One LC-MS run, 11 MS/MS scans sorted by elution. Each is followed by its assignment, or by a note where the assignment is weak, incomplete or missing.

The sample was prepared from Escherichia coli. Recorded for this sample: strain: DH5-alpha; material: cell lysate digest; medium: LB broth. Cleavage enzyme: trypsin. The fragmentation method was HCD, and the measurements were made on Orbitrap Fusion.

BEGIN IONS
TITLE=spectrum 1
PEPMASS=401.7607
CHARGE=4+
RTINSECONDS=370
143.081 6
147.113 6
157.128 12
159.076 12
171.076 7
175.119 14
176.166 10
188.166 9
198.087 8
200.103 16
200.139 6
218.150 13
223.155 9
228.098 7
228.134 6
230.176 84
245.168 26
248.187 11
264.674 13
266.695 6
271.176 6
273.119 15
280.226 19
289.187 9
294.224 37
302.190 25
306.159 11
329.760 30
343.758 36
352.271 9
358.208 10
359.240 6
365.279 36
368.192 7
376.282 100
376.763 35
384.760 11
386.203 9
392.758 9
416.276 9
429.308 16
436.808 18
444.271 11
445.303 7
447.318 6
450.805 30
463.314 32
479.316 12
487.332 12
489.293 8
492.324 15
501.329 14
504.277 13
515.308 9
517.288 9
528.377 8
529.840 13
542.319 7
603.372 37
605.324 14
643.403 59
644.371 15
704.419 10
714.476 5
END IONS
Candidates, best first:
1. [TMT6plex]-K[TMT6plex]VDVTGT[Dehydrated]SK[TMT6plex], probability 80%
2. [TMT6plex]-K[TMT6plex]VDVTGTS[Dehydrated]K[TMT6plex], probability 10%
These differ only in where the modification sits.
Fragment annotation under the best match: 376.282 is y1; 463.314 is y2; 603.372 is y4; 302.190 is y4^2+; 704.419 is y5; 294.224 is b1^2+; 343.758 is b2^2+; 450.805 is b4^2+; 501.329 is b5^2+; 529.840 is b6^2+; 445.303 is y2-H2O; 223.155 is y2-H2O^2+; 264.674 is y3-H2O^2+; 392.758 is b3-NH3^2+; 492.324 is b5-H2O^2+

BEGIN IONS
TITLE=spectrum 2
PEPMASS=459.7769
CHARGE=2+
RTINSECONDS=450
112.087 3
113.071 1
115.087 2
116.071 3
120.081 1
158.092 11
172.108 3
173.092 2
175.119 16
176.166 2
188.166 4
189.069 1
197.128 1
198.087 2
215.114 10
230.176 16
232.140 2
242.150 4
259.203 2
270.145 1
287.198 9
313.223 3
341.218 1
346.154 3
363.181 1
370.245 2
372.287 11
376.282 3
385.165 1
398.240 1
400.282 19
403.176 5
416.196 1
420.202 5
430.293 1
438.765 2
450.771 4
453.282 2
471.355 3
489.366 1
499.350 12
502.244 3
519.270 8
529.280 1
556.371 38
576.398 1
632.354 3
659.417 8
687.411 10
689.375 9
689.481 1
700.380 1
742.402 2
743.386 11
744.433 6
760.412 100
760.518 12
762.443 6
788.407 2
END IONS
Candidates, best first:
1. [TMT6plex]-GIVGMGR, probability 99%
Calculated monoisotopic mass: 917.5320 Da
Bond coverage: 6 of 6
Peptide ends: one end was not made by the enzyme
Order taken from the database: none
Fragment annotation: 175.119 is y1; 232.140 is y2; 363.181 is y3; 420.202 is y4; 519.270 is y5; 632.354 is y6; 687.411 is b5; 744.433 is b6; 158.092 is y1-NH3; 215.114 is y2-NH3; 346.154 is y3-NH3; 403.176 is y4-NH3; 502.244 is y5-NH3; 450.771 is precursor-H2O^2+; 189.069 is int GM; 112.087 is imm R-NH3

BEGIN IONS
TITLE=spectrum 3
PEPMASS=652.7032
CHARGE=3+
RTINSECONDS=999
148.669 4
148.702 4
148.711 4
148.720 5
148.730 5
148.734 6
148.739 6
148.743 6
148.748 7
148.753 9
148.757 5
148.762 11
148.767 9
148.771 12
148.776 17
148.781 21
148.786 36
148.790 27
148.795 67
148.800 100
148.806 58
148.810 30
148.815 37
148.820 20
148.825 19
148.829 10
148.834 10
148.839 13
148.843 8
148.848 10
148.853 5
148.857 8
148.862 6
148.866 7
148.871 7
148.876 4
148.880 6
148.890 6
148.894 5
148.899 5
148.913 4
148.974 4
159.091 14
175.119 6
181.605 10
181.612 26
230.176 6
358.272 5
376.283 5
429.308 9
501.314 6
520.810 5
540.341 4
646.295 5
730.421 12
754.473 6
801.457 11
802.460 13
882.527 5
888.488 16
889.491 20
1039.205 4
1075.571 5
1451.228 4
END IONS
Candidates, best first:
1. K[TMT6plex]APVEQWSAGATGLGVR, probability 80%
2. [TMT6plex]-KAPVEQWSAGATGLGVR, probability 10%
These differ only in where the modification sits.
Fragment annotation under the best match: 175.119 is y1; 501.314 is y5; 730.421 is y8; 801.457 is y9; 888.488 is y10; 754.473 is b5; 882.527 is b6; 159.091 is imm W

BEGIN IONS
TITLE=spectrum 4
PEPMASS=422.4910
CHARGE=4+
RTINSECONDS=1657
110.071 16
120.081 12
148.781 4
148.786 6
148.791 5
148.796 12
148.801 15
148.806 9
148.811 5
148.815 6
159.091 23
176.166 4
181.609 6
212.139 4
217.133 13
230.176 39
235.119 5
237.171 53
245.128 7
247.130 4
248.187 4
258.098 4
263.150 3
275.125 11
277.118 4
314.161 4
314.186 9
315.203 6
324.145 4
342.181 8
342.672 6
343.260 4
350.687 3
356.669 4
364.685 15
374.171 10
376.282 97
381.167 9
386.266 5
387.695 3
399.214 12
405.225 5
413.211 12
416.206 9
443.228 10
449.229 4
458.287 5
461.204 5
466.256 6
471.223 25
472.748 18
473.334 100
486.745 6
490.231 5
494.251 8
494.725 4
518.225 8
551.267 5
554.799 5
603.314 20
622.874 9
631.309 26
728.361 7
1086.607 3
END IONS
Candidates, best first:
1. LGWHHPPFEIPK[TMT6plex], probability 99%
Calculated monoisotopic mass: 1685.9245 Da
Bond coverage: 7 of 11
Order taken from the database: L1-H4, P11-K12
Fragment annotation: 237.171 is y2^2+; 494.251 is b4; 631.309 is b5; 728.361 is b6; 364.685 is b6^2+; 413.211 is b7^2+; 486.745 is b8^2+; 551.267 is b9^2+; 466.256 is a4; 603.314 is a5; 217.133 is int PF-CO; 235.119 is int HP; 245.128 is int PF; 247.130 is int HH-CO; 275.125 is int HH; 277.118 is int FE; 324.145 is int WH; 342.181 is int PPF; 374.171 is int PFE; 381.167 is int GWH; 461.204 is int WHH; 471.223 is int PPFE; 518.225 is int GWHH; 110.071 is imm H; 120.081 is imm F; 159.091 is imm W

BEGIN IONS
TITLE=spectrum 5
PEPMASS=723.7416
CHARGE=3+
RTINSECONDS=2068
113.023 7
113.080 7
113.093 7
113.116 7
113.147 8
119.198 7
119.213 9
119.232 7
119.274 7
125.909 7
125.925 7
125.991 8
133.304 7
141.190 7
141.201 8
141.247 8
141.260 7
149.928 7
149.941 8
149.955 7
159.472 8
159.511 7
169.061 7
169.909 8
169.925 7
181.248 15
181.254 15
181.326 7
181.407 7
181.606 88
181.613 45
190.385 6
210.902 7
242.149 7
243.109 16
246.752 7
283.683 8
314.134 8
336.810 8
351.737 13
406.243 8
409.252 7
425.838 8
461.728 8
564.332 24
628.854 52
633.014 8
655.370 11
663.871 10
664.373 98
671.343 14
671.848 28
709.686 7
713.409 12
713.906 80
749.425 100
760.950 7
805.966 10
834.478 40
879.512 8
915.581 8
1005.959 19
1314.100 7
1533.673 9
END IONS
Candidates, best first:
1. [TMT6plex]-K[TMT6plex]DVNPDEAVAIGAAVQGG, probability 99%
Calculated monoisotopic mass: 2168.1843 Da
Bond coverage: 9 of 17
Peptide ends: one end was not made by the enzyme
Order taken from the database: K1-D2, V3-N4, P5-D6, A13-G18
Fragment annotation: 351.737 is b2^2+; 915.581 is b4; 564.332 is b6^2+; 628.854 is b7^2+; 664.373 is b8^2+; 713.906 is b9^2+; 749.425 is b10^2+; 805.966 is b11^2+; 834.478 is b12^2+; 655.370 is b8-H2O^2+

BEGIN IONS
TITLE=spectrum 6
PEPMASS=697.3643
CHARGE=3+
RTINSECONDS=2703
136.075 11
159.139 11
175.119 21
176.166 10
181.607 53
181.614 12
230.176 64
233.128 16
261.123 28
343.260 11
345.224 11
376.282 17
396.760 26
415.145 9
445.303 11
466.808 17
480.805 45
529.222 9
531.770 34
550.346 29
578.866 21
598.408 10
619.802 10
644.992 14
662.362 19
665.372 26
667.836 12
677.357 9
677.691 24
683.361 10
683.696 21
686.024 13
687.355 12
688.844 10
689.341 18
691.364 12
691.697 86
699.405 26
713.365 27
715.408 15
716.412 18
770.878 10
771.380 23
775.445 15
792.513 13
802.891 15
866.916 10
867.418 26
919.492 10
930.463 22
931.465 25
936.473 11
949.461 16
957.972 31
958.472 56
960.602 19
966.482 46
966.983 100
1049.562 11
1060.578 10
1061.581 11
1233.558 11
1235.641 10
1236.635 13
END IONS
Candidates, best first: no reliable match

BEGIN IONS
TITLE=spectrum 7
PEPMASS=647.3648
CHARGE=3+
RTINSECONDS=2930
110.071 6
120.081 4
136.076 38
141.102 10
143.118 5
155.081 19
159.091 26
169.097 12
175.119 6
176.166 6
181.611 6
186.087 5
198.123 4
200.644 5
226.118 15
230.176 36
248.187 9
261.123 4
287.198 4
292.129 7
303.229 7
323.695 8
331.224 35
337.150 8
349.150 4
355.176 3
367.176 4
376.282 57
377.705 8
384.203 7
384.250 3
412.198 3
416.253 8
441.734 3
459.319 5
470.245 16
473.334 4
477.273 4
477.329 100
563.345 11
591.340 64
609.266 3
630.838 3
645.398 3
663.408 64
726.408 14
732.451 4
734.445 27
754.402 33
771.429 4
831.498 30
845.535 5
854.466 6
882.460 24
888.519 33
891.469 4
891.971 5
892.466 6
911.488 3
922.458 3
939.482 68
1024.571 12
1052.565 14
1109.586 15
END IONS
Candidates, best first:
1. [TMT6plex]-TPYYQGIGPAWTK[TMT6plex], probability 99%
Calculated monoisotopic mass: 1939.0609 Da
Bond coverage: 11 of 12
Peptide ends: one end was not made by the enzyme
Order taken from the database: P2-Y3
Fragment annotation: 376.282 is y1; 477.329 is y2; 663.408 is y3; 734.445 is y4; 831.498 is y5; 416.253 is y5^2+; 888.519 is y6; 331.224 is b1; 591.340 is b3; 754.402 is b4; 882.460 is b5; 939.482 is b6; 1052.565 is b7; 1109.586 is b8; 459.319 is y2-H2O; 645.398 is y3-H2O; 323.695 is y3-NH3^2+; 922.458 is b6-NH3; 303.229 is a1; 563.345 is a3; 726.408 is a4; 854.466 is a5; 911.488 is a6; 1024.571 is a7; 141.102 is int PA-CO; 155.081 is int GP; 169.097 is int PA; 186.087 is int QG; 226.118 is int GPA; 261.123 is int PY; 292.129 is int YQ; 349.150 is int YQG; 355.176 is int PAW; 412.198 is int GPAW; 136.076 is imm Y; 159.091 is imm W

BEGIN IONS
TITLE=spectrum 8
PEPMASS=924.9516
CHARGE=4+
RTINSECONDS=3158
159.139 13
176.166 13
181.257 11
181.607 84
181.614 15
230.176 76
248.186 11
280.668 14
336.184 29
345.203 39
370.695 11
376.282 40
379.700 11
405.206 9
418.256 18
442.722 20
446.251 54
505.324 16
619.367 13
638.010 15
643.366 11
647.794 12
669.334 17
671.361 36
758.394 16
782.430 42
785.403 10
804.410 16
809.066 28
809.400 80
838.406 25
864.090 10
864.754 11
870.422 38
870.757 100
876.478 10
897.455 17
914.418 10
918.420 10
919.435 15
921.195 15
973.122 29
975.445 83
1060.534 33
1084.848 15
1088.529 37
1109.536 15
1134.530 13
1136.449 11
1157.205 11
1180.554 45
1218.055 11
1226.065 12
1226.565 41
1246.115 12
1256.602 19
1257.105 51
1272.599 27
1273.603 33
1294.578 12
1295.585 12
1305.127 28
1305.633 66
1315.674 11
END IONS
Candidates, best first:
1. [TMT6plex]-DTPQSC[Carbamidomethyl]GLPPIEEYK[TMT6plex]NDYPDDYNEK[TMT6plex] with a sodium ion in place of a proton (+21.982 Da) (unlocalised), probability 90%
Fragment annotation: 376.282 is y1; 505.324 is y2; 619.367 is y3; 782.430 is y4; 897.455 is y5; 1109.536 is y7; 1272.599 is y8; 1256.602 is y16^2+; 1305.127 is y17^2+; 870.422 is y17^3+; 345.203 is b1; 446.251 is b2; 671.361 is b4; 758.394 is b5; 918.420 is b6; 975.445 is b7; 1088.529 is b8; 418.256 is a2; 643.366 is a4; 1060.534 is a8; 870.757 is y17^3+ isotope; 1257.105 is y16^2+ isotope; 1273.603 is y8 isotope; 1305.633 is y17^2+ isotope

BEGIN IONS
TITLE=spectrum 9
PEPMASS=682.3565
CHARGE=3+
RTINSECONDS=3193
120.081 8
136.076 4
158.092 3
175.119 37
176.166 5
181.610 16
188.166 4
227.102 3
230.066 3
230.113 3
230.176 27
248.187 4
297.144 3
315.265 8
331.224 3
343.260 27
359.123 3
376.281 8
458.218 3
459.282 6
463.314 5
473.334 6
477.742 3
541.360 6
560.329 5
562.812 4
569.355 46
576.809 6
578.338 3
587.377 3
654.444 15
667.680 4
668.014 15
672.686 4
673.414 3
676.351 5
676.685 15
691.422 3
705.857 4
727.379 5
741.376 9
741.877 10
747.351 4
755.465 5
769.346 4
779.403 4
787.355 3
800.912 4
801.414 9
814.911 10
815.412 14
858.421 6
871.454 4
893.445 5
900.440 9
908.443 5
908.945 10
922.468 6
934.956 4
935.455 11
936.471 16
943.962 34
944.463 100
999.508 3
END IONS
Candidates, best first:
1. [TMT6plex]-TQTLSQLENSGAFIER, carrying a sodium ion in place of a proton (+21.982 Da) at an undetermined site, probability 40%
Fragment annotation: 175.119 is y1; 779.403 is y7; 893.445 is y8; 331.224 is b1; 459.282 is b2; 560.329 is b3; 673.414 is b4; 158.092 is y1-NH3; 676.351 is precursor-H2O^3+; 676.685 is precursor-NH3^3+; 120.081 is imm F

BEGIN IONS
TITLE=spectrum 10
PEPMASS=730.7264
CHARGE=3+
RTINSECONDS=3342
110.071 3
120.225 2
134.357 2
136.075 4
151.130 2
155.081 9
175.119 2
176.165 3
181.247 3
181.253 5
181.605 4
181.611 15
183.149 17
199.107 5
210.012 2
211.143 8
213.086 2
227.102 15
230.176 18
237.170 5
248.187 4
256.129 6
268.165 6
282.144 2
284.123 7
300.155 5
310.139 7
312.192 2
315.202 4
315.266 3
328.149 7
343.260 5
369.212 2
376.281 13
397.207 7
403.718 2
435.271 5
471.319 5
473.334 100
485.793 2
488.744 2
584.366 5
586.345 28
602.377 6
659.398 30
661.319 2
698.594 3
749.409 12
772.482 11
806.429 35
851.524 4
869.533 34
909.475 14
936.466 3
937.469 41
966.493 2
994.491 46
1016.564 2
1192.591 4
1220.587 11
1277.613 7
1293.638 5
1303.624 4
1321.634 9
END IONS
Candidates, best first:
1. [TMT6plex]-LQDYGMGPETPLGEPK[TMT6plex], probability 99%
Calculated monoisotopic mass: 2189.1444 Da
Bond coverage: 14 of 15
Peptide ends: one end was not made by the enzyme
Order taken from the database: P8-E9
Fragment annotation: 376.281 is y1; 473.334 is y2; 237.170 is y2^2+; 602.377 is y3; 659.398 is y4; 772.482 is y5; 869.533 is y6; 435.271 is y6^2+; 485.793 is y7^2+; 343.260 is b1; 471.319 is b2; 586.345 is b3; 749.409 is b4; 806.429 is b5; 937.469 is b6; 994.491 is b7; 1220.587 is b9; 1321.634 is b10; 584.366 is y3-H2O; 851.524 is y6-H2O; 1303.624 is b10-H2O; 315.266 is a1; 909.475 is a6; 966.493 is a7; 1192.591 is a9; 1293.638 is a10; 155.081 is int GP; 183.149 is int PL-CO; 199.107 is int TP; 211.143 is int PL; 227.102 is int PE; 268.165 is int PLG; 312.192 is int TPL; 136.075 is imm Y

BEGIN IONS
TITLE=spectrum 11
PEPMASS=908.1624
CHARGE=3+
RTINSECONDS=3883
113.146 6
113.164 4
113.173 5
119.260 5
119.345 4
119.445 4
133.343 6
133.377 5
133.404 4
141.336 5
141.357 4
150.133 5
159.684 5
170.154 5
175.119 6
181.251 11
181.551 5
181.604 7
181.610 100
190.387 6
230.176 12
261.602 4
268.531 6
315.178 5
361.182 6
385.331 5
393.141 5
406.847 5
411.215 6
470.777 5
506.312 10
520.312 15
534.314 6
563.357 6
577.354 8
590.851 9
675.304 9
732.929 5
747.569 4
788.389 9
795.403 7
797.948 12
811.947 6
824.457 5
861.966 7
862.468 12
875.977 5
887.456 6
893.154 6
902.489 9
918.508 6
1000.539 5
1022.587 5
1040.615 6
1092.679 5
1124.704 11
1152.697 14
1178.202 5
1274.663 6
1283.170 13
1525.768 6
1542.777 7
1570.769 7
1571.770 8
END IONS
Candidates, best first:
1. [TMT6plex]-EGTRPAVVIPTNEELVIAQDAS[Formyl]R, probability 40%
Fragment annotation: 175.119 is y1; 361.182 is y3; 675.304 is y6; 788.389 is y7; 887.456 is y8; 1000.539 is y9; 1570.769 is y14; 470.777 is b7^2+; 520.312 is b8^2+; 1152.697 is b9; 732.929 is b12^2+; 861.966 is b14^2+; 918.508 is b15^2+; 1274.663 is b22^2+; 824.457 is b6-NH3; 1022.587 is b8-NH3; 1124.704 is a9; 902.489 is precursor-NH3^3+; 315.178 is int GTR; 862.468 is b14^2+ isotope; 1571.770 is y14 isotope